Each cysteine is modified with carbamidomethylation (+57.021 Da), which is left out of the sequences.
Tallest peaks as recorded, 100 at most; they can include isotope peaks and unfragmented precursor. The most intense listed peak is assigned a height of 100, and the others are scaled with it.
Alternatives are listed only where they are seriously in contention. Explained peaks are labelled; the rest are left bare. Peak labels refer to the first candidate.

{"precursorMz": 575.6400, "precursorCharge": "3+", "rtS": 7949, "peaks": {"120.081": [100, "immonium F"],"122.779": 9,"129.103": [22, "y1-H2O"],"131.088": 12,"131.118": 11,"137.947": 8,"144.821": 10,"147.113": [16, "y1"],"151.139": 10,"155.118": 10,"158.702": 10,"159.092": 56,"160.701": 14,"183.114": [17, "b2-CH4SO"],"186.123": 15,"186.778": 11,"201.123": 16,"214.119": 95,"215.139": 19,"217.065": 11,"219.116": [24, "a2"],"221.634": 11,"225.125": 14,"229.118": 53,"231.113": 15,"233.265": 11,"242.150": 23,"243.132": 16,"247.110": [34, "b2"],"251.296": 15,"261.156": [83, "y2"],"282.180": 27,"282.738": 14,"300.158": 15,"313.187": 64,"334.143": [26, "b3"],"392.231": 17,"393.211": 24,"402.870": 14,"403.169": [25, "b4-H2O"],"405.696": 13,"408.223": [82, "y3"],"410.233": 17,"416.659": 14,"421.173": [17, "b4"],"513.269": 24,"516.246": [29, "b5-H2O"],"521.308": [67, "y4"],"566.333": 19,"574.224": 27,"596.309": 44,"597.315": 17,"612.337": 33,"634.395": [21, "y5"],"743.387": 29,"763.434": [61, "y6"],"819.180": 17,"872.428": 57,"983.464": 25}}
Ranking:
- M[Oxidation]VSSIIDSLEILFNK - probable, 90%
Molecular formula: C77H129N17O25S; Theoretical neutral mass: 1723.9066 Da; Mass error: -4.9 ppm; Explained intensity: 39%; Residues whose order the peaks leave open: M1-V2, I5-L9

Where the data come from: This one is from Homo sapiens. Conditions of this sample: material: cultured cells; fraction: HILIC fraction 6. enzyme=trypsin. Fragmentation = HCD.